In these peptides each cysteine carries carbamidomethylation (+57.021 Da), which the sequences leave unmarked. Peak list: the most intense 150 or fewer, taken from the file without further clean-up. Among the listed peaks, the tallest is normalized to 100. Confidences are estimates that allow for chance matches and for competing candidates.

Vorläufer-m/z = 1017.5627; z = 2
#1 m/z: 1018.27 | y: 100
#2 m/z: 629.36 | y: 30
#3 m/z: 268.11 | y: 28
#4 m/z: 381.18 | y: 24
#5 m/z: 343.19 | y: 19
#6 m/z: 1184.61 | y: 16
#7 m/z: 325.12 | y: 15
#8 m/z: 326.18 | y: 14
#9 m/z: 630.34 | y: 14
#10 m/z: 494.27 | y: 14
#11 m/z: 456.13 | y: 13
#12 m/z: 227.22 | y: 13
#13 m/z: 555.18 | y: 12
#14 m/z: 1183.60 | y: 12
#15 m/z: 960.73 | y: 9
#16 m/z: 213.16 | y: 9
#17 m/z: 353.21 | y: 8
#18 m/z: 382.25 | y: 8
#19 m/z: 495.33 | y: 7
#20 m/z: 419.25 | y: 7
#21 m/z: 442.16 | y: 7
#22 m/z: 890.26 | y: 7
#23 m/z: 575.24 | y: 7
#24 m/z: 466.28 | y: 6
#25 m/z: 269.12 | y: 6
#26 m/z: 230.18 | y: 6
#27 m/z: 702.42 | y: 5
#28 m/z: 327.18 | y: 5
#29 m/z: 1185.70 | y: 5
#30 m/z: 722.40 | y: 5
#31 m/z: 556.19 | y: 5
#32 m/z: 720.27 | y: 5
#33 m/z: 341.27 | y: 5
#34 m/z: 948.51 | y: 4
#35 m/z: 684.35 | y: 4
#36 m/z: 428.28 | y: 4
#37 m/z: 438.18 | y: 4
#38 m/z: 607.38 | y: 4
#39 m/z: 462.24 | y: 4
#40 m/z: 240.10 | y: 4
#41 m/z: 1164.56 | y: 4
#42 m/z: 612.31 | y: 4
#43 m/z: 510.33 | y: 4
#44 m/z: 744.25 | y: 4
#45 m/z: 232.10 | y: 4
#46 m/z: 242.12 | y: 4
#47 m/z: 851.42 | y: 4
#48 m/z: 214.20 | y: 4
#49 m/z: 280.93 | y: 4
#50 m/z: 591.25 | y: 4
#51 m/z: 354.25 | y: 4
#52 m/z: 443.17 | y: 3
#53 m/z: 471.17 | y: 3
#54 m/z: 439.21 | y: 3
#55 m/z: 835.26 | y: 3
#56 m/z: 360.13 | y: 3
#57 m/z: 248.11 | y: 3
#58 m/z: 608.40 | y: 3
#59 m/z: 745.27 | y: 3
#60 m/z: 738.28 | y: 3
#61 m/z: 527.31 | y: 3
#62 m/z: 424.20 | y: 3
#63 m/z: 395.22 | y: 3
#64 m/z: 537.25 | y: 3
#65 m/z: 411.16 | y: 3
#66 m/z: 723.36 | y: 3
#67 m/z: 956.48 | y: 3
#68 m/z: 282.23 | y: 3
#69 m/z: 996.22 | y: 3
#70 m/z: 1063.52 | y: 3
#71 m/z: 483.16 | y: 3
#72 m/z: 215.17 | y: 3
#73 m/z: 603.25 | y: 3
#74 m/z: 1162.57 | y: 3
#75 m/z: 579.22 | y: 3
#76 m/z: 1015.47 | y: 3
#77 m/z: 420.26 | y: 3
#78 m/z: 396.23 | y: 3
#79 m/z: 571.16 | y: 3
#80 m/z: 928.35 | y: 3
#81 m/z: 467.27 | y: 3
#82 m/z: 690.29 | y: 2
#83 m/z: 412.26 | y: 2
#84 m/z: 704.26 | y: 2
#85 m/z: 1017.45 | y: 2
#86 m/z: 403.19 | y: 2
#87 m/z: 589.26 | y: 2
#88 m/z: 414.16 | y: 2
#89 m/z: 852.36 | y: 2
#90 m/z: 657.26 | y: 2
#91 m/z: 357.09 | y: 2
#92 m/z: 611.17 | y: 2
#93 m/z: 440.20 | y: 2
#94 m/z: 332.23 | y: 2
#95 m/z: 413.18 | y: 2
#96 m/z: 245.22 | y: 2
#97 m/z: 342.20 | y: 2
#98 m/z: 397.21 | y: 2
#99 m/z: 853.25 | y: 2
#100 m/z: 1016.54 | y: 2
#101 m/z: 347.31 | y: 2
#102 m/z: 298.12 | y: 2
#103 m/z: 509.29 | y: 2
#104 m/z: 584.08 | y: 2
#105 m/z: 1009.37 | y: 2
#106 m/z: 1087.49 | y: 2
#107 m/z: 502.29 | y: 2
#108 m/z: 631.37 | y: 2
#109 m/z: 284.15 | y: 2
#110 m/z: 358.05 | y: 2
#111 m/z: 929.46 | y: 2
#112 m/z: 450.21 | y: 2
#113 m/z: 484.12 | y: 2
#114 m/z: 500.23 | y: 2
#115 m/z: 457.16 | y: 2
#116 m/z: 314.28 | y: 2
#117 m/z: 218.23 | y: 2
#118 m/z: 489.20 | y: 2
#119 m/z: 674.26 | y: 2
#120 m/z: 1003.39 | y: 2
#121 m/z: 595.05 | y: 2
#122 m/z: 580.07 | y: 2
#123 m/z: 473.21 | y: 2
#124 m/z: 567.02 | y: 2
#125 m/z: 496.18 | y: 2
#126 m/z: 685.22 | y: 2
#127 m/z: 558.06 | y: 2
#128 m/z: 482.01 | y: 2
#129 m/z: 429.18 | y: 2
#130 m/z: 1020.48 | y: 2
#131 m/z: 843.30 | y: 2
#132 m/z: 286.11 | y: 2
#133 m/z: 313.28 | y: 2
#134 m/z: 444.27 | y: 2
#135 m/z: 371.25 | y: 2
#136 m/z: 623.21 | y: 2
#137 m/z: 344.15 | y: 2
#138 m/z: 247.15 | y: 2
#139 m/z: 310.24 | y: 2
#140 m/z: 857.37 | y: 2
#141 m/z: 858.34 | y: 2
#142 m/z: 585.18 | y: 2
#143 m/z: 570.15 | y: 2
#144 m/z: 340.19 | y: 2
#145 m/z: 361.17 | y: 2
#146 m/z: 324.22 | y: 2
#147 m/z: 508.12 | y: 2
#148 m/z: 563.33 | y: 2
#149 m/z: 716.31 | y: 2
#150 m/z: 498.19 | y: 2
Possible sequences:
1. PAVLLLDEPASALDPISNAK (very strong)
Mods: none; Formula: C91H152N22O30; Intensity explained: 27%; Backbone bonds with an ion: 15 of 19; Source protein: Phosphate import ATP-binding protein PstB 2 (pstB2, P46341); Neutral mass: 2033.111 Da
Matched peaks: y6 (629.36), b3 (268.11), b4 (381.18), y6 13C (630.34), b5 (494.27), y12 (1183.60), a4 (353.21), b4 13C (382.25), y4 (419.25), a5 (466.28), b7 (722.40), b9 (948.51), b6 (607.38), a3 (240.10), y6-NH3 (612.31), y7 (744.25), b8 (851.42), b7 13C (723.36), y10 (1015.47), y4 13C (420.26), y9 (928.35), b8 13C (852.36), y3 (332.23), y2 (218.23), y8 (857.37)

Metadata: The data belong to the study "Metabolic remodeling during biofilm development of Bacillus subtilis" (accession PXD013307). Origin (species): Bacillus subtilis subsp. subtilis NCIB 3610 = ATCC 6051 = DSM 10. Experimental condition: strain: NCIB 3610; material: pellicle biofilm cells; time: 32 h. Protease used: trypsin. Fragmentation type: HCD. Fragment m/z values are accurate only to about 0.5.